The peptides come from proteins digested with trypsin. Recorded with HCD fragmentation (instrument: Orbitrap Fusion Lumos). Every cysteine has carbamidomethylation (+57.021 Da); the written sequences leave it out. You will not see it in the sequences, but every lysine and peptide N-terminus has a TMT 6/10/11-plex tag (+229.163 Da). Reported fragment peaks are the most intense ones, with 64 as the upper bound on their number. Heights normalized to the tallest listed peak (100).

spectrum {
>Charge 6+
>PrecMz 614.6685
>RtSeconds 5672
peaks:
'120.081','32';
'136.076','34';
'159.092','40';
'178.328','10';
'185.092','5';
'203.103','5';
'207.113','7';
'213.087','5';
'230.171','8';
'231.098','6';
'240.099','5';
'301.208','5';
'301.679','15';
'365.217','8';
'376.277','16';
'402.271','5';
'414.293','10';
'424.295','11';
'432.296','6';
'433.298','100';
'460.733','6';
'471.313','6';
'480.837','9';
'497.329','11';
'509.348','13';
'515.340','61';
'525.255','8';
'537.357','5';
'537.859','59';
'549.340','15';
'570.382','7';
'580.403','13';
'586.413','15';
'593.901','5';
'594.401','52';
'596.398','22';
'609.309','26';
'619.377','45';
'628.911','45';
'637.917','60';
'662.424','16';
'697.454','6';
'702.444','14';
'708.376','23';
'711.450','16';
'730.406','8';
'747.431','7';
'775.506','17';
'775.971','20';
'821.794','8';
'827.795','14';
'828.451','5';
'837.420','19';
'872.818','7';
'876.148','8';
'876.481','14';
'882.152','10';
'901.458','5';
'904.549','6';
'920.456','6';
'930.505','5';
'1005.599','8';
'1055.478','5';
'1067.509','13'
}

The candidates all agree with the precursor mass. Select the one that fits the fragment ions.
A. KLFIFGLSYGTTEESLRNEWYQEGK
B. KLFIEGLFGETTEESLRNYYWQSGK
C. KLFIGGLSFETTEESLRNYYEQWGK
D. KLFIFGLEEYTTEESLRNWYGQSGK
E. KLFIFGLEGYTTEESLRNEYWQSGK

KLFIGGLSFETTEESLRNYYEQWGK, labeled C. The b and y ions that match come to 5 for A, 4 for B, 16 for C, 4 for D and 4 for E.

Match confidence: 0.99
Labelled peaks: y1 +K 376.28 | y2 +G 433.30 | y3 +W 619.38 | y4 +Q 747.43 | y5 +E 876.48 | y12^2+ 901.46 | b3^2+ +KLF 424.30 | b4^2+ +I 480.84 | b5^2+ +G 509.35 | b6^2+ +G 537.86 | b7^2+ +L 594.40 | b8^2+ +S 637.92 | b9^2+ +F 711.45 | b10^2+ +E 775.97 | b18^3+ 827.80 | b19^3+ +Y 882.15 | y3-17^2+ 301.68 | y4-17 730.41 | b8-18^2+ 628.91 | b9-18^2+ 702.44 | internal-TT-18 185.09 | internal-TT 203.10 | internal-ET-18 213.09 | internal-ET 231.10 | immonium F 120.08 | immonium Y 136.08 | immonium W 159.09 | whole tag 230.17